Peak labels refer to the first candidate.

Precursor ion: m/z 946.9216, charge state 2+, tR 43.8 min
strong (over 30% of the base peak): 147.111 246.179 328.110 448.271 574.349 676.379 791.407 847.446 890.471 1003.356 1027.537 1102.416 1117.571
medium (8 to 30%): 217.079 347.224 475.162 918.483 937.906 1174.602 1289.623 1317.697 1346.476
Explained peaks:
147.11  y1 +K
246.18  y2 +V
347.22  y3 +T
448.27  y4 +T
676.38  y6 +Q[+0.9840]V
791.41  y7 +D
890.47  y8 +V
1027.54  y9 +H
1174.60  y10 +F
1289.62  y11 +D
217.08  b2 +DT
475.16  b4 +EE
1003.36  b8
1102.42  b9 +V
1346.48  b11 +DQ[+0.9840]
328.11  b3-H2O
937.91  prec-H2O²⁺
Best hit: DTEEEDFHVDQ[+0.9840]VTTVK, 98%
Chemical formula: C80H121N19O34; Calculated mass: 1891.8323 Da; Mass error: -1.9 ppm; Share of listed intensity explained: 75%; Bond coverage: 13 of 15; Protein's organism: Homo sapiens; Observed mass: 1891.829 Da

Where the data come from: The sample was taken from Homo sapiens. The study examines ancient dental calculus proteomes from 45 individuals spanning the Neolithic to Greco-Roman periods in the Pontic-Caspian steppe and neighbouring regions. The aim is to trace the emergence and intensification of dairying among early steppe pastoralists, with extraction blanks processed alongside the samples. Sample details: material: dental calculus. For digestion, trypsin was used. Tandem mass spectra were obtained on Q Exactive.